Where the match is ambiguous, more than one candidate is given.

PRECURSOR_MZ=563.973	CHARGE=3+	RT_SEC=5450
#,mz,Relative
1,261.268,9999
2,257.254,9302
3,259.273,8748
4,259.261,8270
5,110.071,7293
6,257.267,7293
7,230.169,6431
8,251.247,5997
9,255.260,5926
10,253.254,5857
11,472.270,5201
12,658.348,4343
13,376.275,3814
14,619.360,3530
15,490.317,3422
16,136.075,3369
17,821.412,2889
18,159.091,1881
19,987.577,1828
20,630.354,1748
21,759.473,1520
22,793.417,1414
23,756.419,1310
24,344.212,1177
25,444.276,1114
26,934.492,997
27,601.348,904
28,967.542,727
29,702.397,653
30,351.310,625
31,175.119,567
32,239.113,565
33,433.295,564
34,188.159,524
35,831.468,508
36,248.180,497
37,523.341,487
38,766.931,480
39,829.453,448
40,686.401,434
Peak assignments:
* 376.275 = y1
* 433.295 = y2
* 490.317 = y3
* 619.360 = y4
* 756.419 = y5
* 344.212 = b1
* 472.270 = b2
* 658.348 = b3
* 821.412 = b4
* 934.492 = b5
* 601.348 = y4-H2O
* 444.276 = a2
* 630.354 = a3
* 793.417 = a4
* 110.071 = H immonium
* 136.075 = Y immonium
* 159.091 = W immonium
* 230.169 = tag ion
Call: (tmt)-NQWYLHEGGK(tmt) (very strong)
Formula: C72[13C]8H118N18[15N]2O20
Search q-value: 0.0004
Protein: Proprotein convertase subtilisin/kexin type 5 (MGAL_10B076407, A0A8B6DSJ3)
Position in protein: 97-106
Stretches of unproven order: none

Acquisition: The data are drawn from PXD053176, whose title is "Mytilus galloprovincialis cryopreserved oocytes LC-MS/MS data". Sample organism: Mytilus galloprovincialis. Sample conditions: material: oocytes; multiplexed conditions: seawater control, DMSO 1.5 M, ethylene glycol 1.5 M, each cryoprotectant with flash freezing or monitored slow freezing; fraction: 5. The proteins had been digested by trypsin. Acquisition instrument: LTQ Orbitrap Elite.